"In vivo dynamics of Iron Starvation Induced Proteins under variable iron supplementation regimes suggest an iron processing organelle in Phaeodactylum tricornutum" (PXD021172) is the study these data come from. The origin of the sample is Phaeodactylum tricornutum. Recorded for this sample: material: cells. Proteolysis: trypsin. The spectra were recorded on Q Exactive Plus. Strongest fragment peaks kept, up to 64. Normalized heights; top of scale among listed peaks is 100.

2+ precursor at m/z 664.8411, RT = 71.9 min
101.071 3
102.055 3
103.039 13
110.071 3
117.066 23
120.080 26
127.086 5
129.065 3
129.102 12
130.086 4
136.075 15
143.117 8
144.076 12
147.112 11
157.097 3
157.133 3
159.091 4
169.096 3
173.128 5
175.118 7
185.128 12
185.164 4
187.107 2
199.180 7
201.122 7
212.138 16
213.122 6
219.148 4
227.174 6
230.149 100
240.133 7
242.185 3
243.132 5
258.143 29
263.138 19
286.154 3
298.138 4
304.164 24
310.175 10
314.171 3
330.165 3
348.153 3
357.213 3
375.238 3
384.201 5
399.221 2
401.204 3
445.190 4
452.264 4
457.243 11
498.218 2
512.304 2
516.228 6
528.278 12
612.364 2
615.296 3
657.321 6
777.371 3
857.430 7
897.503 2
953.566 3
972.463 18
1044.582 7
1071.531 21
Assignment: [+57.0215]-SLVDSLEAFYK, 0.65
Observed mass: 1327.668 Da
Peak annotations: 102.055: immonium E, 117.066: a1, 120.080: immonium F, 129.102: y1-H2O, 130.086: y1-NH3, 136.075: immonium Y, 147.112: y1, 173.128: int(SL-CO), 201.122: int(SL), 230.149: a2, 240.133: b2-H2O, 243.132: int(LE), 258.143: b2, 310.175: y2, 314.171: int(LEA), 330.165: int(SLE), 348.153: int(EAF), 357.213: b3, 401.204: int(SLEA), 445.190: int(DSLE), 457.243: y3, 528.278: y4, 657.321: y5, 857.430: y7, 972.463: y8, 1071.531: y9